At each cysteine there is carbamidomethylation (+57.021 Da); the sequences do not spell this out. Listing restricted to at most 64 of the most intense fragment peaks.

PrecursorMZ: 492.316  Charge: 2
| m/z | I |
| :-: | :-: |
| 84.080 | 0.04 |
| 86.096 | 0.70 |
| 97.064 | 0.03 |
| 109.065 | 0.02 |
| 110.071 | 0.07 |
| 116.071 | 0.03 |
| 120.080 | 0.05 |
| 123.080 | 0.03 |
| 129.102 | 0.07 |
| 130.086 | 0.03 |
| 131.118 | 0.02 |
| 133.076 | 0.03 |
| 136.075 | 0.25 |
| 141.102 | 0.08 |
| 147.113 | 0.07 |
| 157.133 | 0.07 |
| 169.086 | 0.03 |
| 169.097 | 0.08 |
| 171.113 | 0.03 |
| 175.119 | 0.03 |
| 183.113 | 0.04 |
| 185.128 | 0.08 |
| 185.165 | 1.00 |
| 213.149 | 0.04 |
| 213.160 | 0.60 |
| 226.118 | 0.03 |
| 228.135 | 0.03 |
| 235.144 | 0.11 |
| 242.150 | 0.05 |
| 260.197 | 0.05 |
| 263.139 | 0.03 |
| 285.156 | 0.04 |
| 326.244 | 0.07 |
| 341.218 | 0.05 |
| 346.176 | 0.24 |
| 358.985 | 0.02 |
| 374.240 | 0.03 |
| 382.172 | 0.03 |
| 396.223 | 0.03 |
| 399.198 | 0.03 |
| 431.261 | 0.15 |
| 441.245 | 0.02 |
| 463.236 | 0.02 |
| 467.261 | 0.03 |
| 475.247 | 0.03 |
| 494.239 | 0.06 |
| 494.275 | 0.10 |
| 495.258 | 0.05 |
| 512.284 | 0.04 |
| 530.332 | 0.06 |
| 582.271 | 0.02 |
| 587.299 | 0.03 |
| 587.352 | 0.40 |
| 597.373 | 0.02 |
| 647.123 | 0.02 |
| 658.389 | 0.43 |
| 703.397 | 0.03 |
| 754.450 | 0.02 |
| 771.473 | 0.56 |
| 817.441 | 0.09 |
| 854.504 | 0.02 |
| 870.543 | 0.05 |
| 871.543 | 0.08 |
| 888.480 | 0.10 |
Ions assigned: y1 (147.113); y2 (260.197); y3 (374.240); y4 (431.261); y5 (530.332); y6 (587.352); y7 (658.389); y8 (771.473); y9 (870.543); b2 (213.160); b3 (326.244); y1-18 (129.102); y1-17 (130.086); y8-17 (754.450); a2 (185.165); internal IA-28 (157.133); internal IA (185.128); internal NL (228.135); internal IAG (242.150); internal GNL (285.156); internal VIAG (341.218); K-17 immonium (84.080); L/I immonium (86.096)
Peptide: IVIAGVGNLK
Est. probability: 0.99
Also possible: n/a
Modified residues: none
Elemental formula: C45H82N12O12
Calculated mass: 982.6175 Da
Intensity explained: 68%
Measured neutral mass: 982.617 Da
Stretches of unproven order: none

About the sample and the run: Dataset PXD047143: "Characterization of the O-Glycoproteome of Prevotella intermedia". Sample origin: Prevotella intermedia ATCC 25611 = DSM 20706. Experimental condition: strain: ATCC 25611. Digestion protease: trypsin. Which instrument? Orbitrap Fusion Lumos.